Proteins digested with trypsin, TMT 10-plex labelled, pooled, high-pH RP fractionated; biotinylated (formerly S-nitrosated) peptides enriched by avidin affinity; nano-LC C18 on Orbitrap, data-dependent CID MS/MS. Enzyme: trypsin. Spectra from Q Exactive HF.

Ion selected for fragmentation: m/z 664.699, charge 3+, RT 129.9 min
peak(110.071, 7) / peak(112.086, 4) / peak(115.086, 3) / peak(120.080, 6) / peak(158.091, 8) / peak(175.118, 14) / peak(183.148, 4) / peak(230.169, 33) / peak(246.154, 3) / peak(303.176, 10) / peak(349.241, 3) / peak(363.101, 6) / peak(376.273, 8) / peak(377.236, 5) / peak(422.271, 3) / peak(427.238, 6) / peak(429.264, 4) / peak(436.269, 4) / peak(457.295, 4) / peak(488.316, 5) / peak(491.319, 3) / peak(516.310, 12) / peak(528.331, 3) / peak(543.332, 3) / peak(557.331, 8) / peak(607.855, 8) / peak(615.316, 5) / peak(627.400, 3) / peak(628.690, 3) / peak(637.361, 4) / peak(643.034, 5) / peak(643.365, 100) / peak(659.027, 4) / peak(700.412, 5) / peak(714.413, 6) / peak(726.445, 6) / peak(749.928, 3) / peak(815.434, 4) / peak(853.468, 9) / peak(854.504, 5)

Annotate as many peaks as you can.
- 112.09: immonium R-NH3
- 120.08: immonium F
- 158.09: y1-NH3
- 175.12: y1
- 230.17: tag ion
- 246.15: y2
- 349.24: a1
- 377.24: b1
- 436.27: b5++
- 516.31: b2-NH3
- 557.33: b7++
- 607.86: b8++
- 615.32: y6-CH4SO
- 643.37: precursor-CH4SO+++
- 659.03: precursor-NH3+++
- 714.41: b10++
- 726.45: b4-NH3
- 749.93: b11++
- 815.43: y8-CH4SO
- 854.50: b5-NH3

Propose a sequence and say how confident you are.
#1 [TMT6plex]-FRPLQLETVNATM[Oxidation]AR	99%

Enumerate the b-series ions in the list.
b1, b5, b7, b8, b10 and b11.

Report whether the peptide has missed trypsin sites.
None.

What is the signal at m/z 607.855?
m/z 607.855 is due to b8++, that is, the first 8 residues (FRPLQLET), charge 2+.

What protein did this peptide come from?
ATP-dependent DNA helicase Q1 (Recql, Q6AYJ1, Rattus norvegicus), residues 92 to 106.